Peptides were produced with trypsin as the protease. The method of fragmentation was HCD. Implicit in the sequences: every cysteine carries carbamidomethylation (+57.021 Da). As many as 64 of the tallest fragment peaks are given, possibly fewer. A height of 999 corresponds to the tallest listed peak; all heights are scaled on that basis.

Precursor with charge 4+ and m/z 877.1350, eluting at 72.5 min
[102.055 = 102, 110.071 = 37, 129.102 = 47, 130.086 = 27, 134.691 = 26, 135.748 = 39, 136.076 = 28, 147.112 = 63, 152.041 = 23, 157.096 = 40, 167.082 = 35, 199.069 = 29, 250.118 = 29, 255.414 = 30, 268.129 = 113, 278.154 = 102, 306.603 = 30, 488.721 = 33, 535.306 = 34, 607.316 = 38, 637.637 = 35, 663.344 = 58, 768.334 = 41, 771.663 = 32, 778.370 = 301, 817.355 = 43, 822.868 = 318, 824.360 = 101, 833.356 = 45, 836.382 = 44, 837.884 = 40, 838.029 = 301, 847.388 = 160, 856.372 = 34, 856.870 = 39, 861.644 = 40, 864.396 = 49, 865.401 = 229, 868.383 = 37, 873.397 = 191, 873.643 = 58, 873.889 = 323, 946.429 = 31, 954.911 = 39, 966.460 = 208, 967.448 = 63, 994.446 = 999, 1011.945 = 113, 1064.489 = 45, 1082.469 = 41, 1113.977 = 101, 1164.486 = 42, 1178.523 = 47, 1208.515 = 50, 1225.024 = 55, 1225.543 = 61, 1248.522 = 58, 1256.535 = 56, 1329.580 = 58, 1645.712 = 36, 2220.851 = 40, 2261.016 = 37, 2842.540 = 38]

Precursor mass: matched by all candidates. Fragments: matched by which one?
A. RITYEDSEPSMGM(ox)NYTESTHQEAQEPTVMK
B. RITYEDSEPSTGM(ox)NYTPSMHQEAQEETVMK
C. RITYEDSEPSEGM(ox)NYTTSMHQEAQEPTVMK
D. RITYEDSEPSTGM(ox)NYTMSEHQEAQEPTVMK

B, i.e. RITYEDSEPSTGM(ox)NYTPSMHQEAQEETVMK.

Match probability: 99%
Ion assignments:
* 147.112 = y1
* 278.154 = y2
* 607.316 = y5
* 864.396 = y7
* 1064.489 = y9
* 822.868 = y14^2+
* 873.397 = y15^2+
* 954.911 = y16^2+
* 1011.945 = y17^2+
* 1113.977 = y19^2+
* 1164.486 = y20^2+
* 1256.535 = y22^2+
* 838.029 = y22^3+
* 663.344 = b5
* 778.370 = b6
* 865.401 = b7
* 994.446 = b8
* 1178.523 = b10
* 129.102 = y1-H2O
* 130.086 = y1-NH3
* 847.388 = b7-H2O
* 488.721 = b8-H2O^2+
* 102.055 = immonium E
* 110.071 = immonium H
* 136.076 = immonium Y